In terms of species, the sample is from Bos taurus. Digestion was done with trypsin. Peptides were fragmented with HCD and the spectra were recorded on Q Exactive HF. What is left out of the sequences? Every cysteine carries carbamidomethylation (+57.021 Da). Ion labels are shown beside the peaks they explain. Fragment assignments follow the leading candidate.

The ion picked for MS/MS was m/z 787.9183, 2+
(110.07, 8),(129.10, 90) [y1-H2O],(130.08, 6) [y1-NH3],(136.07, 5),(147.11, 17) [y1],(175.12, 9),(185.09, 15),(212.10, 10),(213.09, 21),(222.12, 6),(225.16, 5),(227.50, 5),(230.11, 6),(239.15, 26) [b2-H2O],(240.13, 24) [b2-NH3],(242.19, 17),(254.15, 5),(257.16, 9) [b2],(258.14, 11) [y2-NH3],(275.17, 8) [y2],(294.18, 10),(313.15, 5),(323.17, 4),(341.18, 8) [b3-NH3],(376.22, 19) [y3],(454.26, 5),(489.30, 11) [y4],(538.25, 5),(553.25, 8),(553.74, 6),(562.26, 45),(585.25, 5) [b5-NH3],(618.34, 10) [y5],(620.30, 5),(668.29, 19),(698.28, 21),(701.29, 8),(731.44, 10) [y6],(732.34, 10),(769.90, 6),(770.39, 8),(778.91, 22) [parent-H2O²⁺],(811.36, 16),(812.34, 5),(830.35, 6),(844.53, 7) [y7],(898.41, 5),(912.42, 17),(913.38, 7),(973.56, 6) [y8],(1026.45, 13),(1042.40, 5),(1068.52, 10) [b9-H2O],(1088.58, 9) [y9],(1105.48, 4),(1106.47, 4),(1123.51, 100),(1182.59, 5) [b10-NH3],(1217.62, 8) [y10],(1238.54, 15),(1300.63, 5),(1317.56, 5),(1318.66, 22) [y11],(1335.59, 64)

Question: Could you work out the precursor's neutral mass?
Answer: Multiplying (m/z − 1.00728) by 2 gives a neutral mass of 1573.822 Da.

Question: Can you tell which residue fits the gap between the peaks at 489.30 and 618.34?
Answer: Difference 129.04, in line with glutamate (E) (residue mass 129.04).

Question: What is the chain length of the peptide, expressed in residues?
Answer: Its length is 13 residues.

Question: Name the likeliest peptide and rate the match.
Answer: QKTEDELLEITQK (prob. 99%)

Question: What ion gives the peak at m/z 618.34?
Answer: The ion y5 accounts for m/z 618.34: the last 5 residues (EITQK), charge 1+.

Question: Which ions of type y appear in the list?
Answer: y1, y2, y3, y4, y5, y6, y7, y8, y9, y10 and y11.